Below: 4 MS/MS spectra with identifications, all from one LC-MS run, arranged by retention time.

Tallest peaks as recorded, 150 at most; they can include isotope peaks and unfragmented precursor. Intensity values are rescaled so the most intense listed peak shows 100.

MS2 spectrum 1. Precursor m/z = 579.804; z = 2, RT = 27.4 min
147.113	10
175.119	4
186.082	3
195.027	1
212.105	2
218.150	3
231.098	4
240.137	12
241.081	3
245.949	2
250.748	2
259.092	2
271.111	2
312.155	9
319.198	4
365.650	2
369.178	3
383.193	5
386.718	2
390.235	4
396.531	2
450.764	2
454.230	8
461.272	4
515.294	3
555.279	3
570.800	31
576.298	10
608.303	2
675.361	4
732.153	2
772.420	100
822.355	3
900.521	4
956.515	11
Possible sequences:
  EEKPVDAATAK [near certain]
Measured neutral mass: 1157.593 Da
Peak identities:
147.11 y1+
218.15 y2+
231.10 a2+
241.08 b2-H2O+
259.09 b2+
312.16 internal PVD
319.20 y3+
369.18 b3-H2O+
383.19 internal PVDA
386.72 y8++
390.24 y4+
450.76 y9++
454.23 internal PVDAA
461.27 y5+
555.28 internal PVDAAT
570.80 precursor-H2O++
576.30 y6+
675.36 y7+
772.42 y8+
900.52 y9+

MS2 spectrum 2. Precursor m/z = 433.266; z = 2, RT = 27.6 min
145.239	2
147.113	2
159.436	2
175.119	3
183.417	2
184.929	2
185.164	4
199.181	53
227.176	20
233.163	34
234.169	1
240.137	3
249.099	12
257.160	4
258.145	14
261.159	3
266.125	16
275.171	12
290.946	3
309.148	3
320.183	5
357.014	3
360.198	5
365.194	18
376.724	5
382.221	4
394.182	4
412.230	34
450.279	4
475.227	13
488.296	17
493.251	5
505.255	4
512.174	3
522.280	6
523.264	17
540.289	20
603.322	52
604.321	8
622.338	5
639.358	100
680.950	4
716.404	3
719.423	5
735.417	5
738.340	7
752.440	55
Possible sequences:
  ILVQHQK [near certain]
Measured neutral mass: 864.517 Da
Peak identities:
147.11 y1+
199.18 a2+
227.18 b2+
257.16 y2-H2O+
258.15 y2-NH3+
266.13 internal QH
275.17 y2+
320.18 y5++
365.19 internal VQH
376.72 y6++
394.18 internal QHQ
412.23 y3+
493.25 internal VQHQ
522.28 y4-H2O+
523.26 y4-NH3+
540.29 y4+
639.36 y5+
719.42 b6+
735.42 y6-NH3+
752.44 y6+

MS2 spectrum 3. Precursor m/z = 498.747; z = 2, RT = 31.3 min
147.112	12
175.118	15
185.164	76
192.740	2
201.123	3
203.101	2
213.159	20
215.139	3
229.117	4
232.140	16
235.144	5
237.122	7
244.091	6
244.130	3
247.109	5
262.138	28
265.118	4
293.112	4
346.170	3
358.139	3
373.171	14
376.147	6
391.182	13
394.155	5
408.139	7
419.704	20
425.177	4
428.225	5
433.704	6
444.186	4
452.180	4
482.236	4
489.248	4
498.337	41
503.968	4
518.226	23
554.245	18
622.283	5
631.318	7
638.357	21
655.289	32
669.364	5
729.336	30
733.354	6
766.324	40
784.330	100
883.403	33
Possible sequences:
  LVETYEDK [near certain]
Measured neutral mass: 995.479 Da
Peak identities:
147.11 y1+
185.16 a2+
201.12 internal VE-CO
213.16 b2+
229.12 internal VE
237.12 internal TY-CO
244.13 y2-H2O+
247.11 internal TY-H2O
262.14 y2+
265.12 internal TY
293.11 internal YE
373.17 y3-H2O+
391.18 y3+
408.14 internal YED
554.25 y4+
655.29 y5+
766.32 y6-H2O+
784.33 y6+
883.40 y7+

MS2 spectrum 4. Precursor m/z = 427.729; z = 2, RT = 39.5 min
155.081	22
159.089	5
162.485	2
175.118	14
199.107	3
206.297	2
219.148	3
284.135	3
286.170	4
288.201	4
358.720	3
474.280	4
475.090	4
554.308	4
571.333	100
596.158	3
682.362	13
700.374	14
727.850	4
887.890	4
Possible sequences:
  GPEPWLR [near certain]
Measured neutral mass: 853.443 Da
Peak identities:
155.08 b2+
159.09 imm(W)
175.12 y1+
286.17 y4++
288.20 y2+
474.28 y3+
554.31 y4-NH3+
571.33 y4+
682.36 y5-H2O+
700.37 y5+

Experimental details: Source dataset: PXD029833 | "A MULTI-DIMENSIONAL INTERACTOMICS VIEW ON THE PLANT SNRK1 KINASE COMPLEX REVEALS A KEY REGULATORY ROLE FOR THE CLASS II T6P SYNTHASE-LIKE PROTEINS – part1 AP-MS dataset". The origin of the sample is Arabidopsis thaliana. GSrhino tag affinity purification on IgG magnetic beads from total protein extracts (some with DSP cross-linking or digitonin, or TAP), on-bead or in-solution Trypsin/Lys-C digestion, label-free LC-MS/MS on LTQ Orbitrap Velos or Q Exactive. The enzyme used for digestion was trypsin.